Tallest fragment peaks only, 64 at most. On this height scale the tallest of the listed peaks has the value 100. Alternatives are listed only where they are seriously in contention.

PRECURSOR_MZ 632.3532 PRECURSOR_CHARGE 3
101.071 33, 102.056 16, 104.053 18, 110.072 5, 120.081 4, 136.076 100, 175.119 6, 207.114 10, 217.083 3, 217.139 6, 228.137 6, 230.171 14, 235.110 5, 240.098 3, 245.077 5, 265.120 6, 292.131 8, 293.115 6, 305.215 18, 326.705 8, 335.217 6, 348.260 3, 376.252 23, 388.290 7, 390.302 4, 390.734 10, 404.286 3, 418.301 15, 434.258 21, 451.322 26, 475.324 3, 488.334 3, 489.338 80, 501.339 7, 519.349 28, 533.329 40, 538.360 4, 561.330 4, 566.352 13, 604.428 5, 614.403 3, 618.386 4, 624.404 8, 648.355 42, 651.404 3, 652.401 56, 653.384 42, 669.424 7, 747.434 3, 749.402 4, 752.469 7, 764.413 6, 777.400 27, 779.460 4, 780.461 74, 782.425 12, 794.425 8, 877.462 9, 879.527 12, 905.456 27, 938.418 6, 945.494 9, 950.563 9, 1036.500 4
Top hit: [TMTpro]-ALYQVAYESDK[TMTpro]
Certainty: very high
Next best: nothing close
Modified residues: a TMTpro tag on the N-terminus and a TMTpro tag on K11 | Precursor mass error: +2.3 ppm | Share of listed intensity explained: 61% | Bond coverage: 10 of 10 | Source protein: Prenylcysteine oxidase 1-like (Pcyox1l, Q8C7K6) | Protein's organism: Mus musculus | Neutral mass: 1894.038 Da | Residues whose order the peaks leave open: none
Fragment matches: 451.322 is y1, 566.352 is y2, 653.384 is y3, 782.425 is y4, 945.494 is y5, 376.252 is b1, 489.338 is b2, 652.401 is b3, 780.461 is b4, 879.527 is b5, 950.563 is b6, 764.413 is y4-H2O, 348.260 is a1, 624.404 is a3, 752.469 is a4, 207.114 is AY-CO internal, 217.083 is ES internal, 228.137 is QV internal, 235.110 is AY internal, 265.120 is YE-CO internal, 292.131 is YQ internal, 293.115 is YE internal, 101.071 is Q immonium, 102.056 is E immonium, 136.076 is Y immonium, 305.215 is cleaved tag

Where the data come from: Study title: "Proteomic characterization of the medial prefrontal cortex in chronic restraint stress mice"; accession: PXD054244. The biological source of the sample is Mus musculus. The sample: material: medial prefrontal cortex. Protease used: trypsin. Measured on Orbitrap Fusion Lumos.